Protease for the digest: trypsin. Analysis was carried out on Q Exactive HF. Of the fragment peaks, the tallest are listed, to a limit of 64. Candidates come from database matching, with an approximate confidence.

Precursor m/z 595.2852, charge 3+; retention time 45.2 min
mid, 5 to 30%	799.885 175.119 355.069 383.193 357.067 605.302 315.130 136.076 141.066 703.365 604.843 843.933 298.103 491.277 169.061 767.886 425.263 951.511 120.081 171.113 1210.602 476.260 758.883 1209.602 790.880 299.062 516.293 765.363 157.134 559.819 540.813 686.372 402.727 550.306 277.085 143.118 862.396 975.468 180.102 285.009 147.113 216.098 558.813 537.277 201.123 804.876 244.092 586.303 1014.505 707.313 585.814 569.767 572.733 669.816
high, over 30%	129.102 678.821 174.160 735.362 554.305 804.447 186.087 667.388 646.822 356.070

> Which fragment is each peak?
mz,ion
120.081,immonium F
169.061,b2-NH3+
175.119,y1+
186.087,b2+
216.098,int NE-CO
244.092,int NE
277.085,int M[+15.9949]E
298.103,b3-NH3+
315.130,b3+
402.727,y6++
425.263,y3+
476.260,y7++
537.277,y4-NH3+
554.305,y4+
605.302,y9++
646.822,y10-CH4SO++
667.388,y5+
669.816,y10-H2O++
678.821,y10++
703.365,y11-CH4SO++
735.362,y11++
767.886,y12-CH4SO++
790.880,y12-H2O++
799.885,y12++
804.447,y6+
951.511,y7+
1209.602,y9+
1210.602,y9+ isotope

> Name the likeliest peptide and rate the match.
ANELM[+15.9949]EEFHIEHLR (confident, 99%)

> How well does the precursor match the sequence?
Expected m/z 595.2859; deviation -1.2 ppm.